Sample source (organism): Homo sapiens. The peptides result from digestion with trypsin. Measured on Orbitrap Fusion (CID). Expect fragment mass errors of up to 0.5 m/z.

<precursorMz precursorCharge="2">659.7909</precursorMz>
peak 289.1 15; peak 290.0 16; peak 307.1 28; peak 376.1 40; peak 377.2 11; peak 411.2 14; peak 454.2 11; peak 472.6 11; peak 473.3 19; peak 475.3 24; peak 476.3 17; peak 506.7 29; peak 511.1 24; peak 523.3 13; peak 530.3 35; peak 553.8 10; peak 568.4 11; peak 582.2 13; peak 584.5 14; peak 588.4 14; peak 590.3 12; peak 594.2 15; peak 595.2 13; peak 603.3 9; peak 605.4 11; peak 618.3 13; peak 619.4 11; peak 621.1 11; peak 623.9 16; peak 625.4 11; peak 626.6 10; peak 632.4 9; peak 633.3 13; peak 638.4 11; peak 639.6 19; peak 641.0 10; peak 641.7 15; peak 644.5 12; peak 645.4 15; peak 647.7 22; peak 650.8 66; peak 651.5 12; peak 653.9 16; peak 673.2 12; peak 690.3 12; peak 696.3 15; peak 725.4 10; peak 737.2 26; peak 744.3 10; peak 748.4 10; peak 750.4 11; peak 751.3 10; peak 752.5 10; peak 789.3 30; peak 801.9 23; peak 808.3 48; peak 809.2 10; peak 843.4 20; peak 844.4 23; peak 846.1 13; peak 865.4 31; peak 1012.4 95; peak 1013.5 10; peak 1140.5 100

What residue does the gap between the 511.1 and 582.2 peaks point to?
Subtraction gives 71.1, which matches the residue mass of alanine (A) (71.0).

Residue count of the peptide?
It contains 9 residues.

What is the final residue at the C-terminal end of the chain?
Cysteine (C)

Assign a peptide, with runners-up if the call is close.
(tmt)-AC(cam)EFAGFQC(cam), probability 99%

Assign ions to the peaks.
289.1 [y(2)-H2O], 290.0 [y(2)-NH3], 307.1 [y(2)], 454.2 [y(3)], 511.1 [y(4)], 582.2 [y(5)], 590.3 [b(3)], 650.8 [precursor-H2O²⁺], 737.2 [b(4)], 808.3 [b(5)], 809.2 [b(5) 13C], 865.4 [b(6)], 1012.4 [b(7)], 1013.5 [b(7) 13C], 1140.5 [b(8)]

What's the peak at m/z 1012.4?
Ion b(7) is the peak at m/z 1012.4: the first 7 residues (ACEFAGF), charge 1+.